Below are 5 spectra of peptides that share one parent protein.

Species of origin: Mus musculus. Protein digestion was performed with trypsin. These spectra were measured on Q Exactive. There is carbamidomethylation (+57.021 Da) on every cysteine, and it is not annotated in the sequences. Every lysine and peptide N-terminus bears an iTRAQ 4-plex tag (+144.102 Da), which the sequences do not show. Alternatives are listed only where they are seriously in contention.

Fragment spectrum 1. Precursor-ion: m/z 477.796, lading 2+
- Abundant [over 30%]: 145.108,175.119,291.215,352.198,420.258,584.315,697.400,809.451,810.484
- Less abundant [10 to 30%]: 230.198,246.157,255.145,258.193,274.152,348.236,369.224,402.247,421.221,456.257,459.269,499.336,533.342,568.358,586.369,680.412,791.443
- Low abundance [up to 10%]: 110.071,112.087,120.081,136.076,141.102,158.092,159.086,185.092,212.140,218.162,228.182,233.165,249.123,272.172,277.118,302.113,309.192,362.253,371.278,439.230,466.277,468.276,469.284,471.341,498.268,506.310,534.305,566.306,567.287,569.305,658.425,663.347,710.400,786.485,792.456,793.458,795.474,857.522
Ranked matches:
* LLQSPPR (99%)
Fragment ions:
697.400 y6
145.108 cleaved tag
352.198 y3-NH3
175.119 y1
584.315 y5
456.257 y4
258.193 b1
369.224 y3
255.145 y2-NH3
586.369 b4
230.198 a1
568.358 b4-H2O
499.336 b3
272.172 y2
371.278 b2
439.230 y4-NH3
567.287 y5-NH3
158.092 y1-NH3
566.306 y5-H2O
112.087 imm. R-NH3
471.341 a3
469.284 precursor-NH3(2+)

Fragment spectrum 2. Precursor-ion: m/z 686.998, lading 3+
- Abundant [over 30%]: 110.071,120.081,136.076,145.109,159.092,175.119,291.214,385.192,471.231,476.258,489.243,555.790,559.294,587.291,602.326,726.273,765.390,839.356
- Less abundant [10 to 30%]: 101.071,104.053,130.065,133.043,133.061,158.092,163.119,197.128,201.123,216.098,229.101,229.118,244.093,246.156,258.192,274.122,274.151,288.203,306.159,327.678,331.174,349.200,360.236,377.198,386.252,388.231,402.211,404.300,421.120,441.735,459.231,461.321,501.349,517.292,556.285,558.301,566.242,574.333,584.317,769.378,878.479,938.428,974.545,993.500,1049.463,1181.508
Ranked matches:
* ENTIYIDQVLCMEMR (99%)
Fragment ions:
175.119 y1
839.356 y6
136.076 imm. Y
765.390 b5
602.326 b4
726.273 y5
489.243 b3
145.109 cleaved tag
471.231 b3-H2O
306.159 y2
584.317 b4-H2O
133.043 imm. C(cam)
938.428 y7
158.092 y1-NH3
274.151 b1
244.093 internal-DQ
574.333 a4
566.242 y4
229.118 internal-ID
993.500 b7
201.123 internal-ID-CO
878.479 b6
1181.508 y9
104.053 imm. M
421.120 internal-CME
101.071 imm. Q
274.122 internal-LC
246.156 a1
216.098 internal-NT
1049.463 y8-NH3

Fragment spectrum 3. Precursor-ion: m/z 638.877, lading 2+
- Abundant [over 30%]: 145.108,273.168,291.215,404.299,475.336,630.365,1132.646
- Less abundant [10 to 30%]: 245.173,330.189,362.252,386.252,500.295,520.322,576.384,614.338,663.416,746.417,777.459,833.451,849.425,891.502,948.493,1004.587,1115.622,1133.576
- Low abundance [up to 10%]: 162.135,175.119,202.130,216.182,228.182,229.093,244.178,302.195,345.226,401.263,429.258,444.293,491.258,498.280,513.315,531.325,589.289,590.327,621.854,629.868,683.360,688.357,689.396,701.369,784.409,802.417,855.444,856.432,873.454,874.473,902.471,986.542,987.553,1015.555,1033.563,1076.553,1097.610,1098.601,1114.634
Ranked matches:
* QLNNSTALK (99%)
Fragment ions:
291.215 y1
273.168 b1
145.108 cleaved tag
404.299 y2
630.365 precursor-NH3(2+)
475.336 y3
1004.587 y8
891.502 y7
663.416 y5
576.384 y4
245.173 a1
777.459 y6
614.338 b4
500.295 b3
386.252 b2
873.454 b7
874.473 y7-NH3
784.409 b6-H2O
701.369 b5
855.444 b7-H2O
802.417 b6
987.553 y8-NH3
629.868 precursor-H2O(2+)
683.360 b5-H2O
856.432 b7-NH3
986.542 b8
229.093 internal-NN

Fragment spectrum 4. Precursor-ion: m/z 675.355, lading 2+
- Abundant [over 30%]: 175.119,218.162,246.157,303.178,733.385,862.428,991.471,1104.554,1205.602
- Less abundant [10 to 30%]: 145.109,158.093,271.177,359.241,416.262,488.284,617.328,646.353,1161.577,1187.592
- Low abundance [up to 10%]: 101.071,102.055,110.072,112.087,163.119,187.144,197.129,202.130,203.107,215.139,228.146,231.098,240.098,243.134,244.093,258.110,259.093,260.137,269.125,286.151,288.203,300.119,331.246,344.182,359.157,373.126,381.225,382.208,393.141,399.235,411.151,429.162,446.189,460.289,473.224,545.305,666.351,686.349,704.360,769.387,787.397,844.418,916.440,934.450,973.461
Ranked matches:
* TLEESTEQIR (99%)
Fragment ions:
175.119 y1
218.162 a1
246.157 b1
1104.554 y9
733.385 y6
862.428 y7
991.471 y8
416.262 y3
488.284 b3
145.109 cleaved tag
617.328 b4
158.093 y1-NH3
359.241 b2
646.353 y5
271.177 y2-NH3
288.203 y2
545.305 y4
704.360 b5
787.397 b6-H2O
399.235 y3-NH3
973.461 y8-H2O
460.289 a3
844.418 y7-H2O
686.349 b5-H2O
934.450 b7
215.139 internal-LE-CO
258.110 internal-EQ
359.157 internal-TEQ
446.189 internal-STEQ
666.351 precursor-H2O(2+)
259.093 internal-EE
331.246 a2
240.098 internal-EQ-H2O
101.071 imm. Q
243.134 internal-LE
916.440 b7-H2O
231.098 internal-TE
102.055 imm. E
112.087 imm. R-NH3

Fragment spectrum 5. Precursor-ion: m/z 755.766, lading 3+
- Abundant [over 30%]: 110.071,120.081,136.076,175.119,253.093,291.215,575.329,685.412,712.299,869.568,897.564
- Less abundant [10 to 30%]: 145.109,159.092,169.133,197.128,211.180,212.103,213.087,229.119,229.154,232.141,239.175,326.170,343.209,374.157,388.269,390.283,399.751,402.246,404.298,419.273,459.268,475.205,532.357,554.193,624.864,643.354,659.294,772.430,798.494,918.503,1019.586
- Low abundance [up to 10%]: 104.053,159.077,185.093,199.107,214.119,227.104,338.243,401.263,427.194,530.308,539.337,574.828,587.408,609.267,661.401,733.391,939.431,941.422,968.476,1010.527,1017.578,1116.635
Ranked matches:
* RVGIDLVHDVVEQELQK (99%)
Fragment ions:
575.329 b9(2+)
291.215 y1
685.412 b5
110.071 imm. H
897.564 b7
253.093 internal-HD
869.568 a7
918.503 y6
798.494 b6
343.209 b5(2+)
145.109 cleaved tag
419.273 y2
532.357 y3
399.751 b6(2+)
229.154 b3(2+)
624.864 b10(2+)
402.246 y2-NH3
772.430 y5-NH3
229.119 internal-ID
661.401 y4
1116.635 y8
1017.578 y7
401.263 y2-H2O

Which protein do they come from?
Tektin-1 (Tekt1, Q9DAJ2).

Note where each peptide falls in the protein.
LLQSPPR (4-10), RVGIDLVHDVVEQELQK (122-138), TLEESTEQIR (153-162), QLNNSTALK (231-239), ENTIYIDQVLCMEMR (380-394).

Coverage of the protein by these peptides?
14% coverage, from 58 of 418 residues.